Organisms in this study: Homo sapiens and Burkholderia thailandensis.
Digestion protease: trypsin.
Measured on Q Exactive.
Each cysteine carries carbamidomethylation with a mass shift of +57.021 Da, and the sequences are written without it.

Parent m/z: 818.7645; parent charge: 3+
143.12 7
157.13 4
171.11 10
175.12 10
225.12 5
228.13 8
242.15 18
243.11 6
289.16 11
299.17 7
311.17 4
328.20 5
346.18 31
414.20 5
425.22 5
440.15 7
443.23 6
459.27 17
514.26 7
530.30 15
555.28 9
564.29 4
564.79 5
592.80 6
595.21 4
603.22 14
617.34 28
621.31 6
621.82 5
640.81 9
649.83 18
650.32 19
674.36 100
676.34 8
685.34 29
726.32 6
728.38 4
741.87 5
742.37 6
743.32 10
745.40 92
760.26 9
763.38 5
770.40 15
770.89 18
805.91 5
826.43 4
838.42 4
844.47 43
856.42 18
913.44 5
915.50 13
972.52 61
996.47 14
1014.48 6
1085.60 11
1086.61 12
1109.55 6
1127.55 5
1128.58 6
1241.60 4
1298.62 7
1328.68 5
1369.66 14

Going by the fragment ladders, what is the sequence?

From precursor m/z 818.7645 and charge 3+, the neutral mass comes to 2453.272 Da.

y series, C-terminal end first, starting from the mass of water plus a proton (19.018):
y1 175.12: +156.10 = R
y? 289.16: +114.04 = perhaps N, or G + G
y? 346.18: +57.02 = G
y? 459.27: +113.09 = L/I
y? 530.30: +71.03 = A
y? 617.34: +87.04 = S
y? 674.36: +57.02 = G
y? 745.40: +71.04 = A
y? 844.47: +99.07 = V
y? 915.50: +71.03 = A
y? 972.52: +57.02 = G
y? 1085.60: +113.08 = L/I
Difference between MH+ and the last y ion: 1368.68 = an unread stretch

b ions, from the N-terminus, starting at a proton (1.007):
b2 242.15: +241.14 = a gap (could be L/I + Q, in either order)
b3 299.17: +57.02 = G
b4 414.20: +115.03 = D
b? 743.32: +329.12 = an unread stretch
b? 856.42: +113.10 = L/I
b? 913.44: +57.02 = G
b? 1014.48: +101.04 = T
b? 1127.55: +113.07 = L/I
b? 1241.60: +114.05 = perhaps N, or G + G
b? 1298.62: +57.02 = G
b? 1369.66: +71.04 = A

Combined: [241.14]GD[329.12]LGTL[114.05]GALGAVAGSALG[114.04]R. These steps give only the mass of each gap. L stands for leucine or isoleucine, which have the same mass.

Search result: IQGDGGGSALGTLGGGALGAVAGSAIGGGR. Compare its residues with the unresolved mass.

IQ accounts for the 241.14 gap (calc. 241.143).
GGGSA accounts for the 329.12 gap (calc. 329.134).
GG accounts for the 114.05 gap (calc. 114.043).
GG accounts for the 114.04 gap (calc. 114.043).
Calculated mass 2453.262 Da; observed 2453.272 Da.

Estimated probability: 0.99
Labelled peaks:
143.12	int(LG-CO)
171.11	int(LG)
175.12	y1
225.12	b2-NH3
228.13	int(LGG)
242.15	b2
243.11	int(GGGA)
289.16	y3
299.17	b3
346.18	y4
414.20	b4
459.27	y5
530.30	y6
617.34	y7
674.36	y8
726.32	b9-NH3
728.38	y9-NH3
743.32	b9
745.40	y9
838.42	b10-H2O
844.47	y10
856.42	b10
913.44	b11
915.50	y11
972.52	y12
996.47	b12-H2O
1014.48	b12
1085.60	y13
1086.61	y13 isotope
1109.55	b13-H2O
1127.55	b13
1241.60	b15
1298.62	b16
1369.66	b17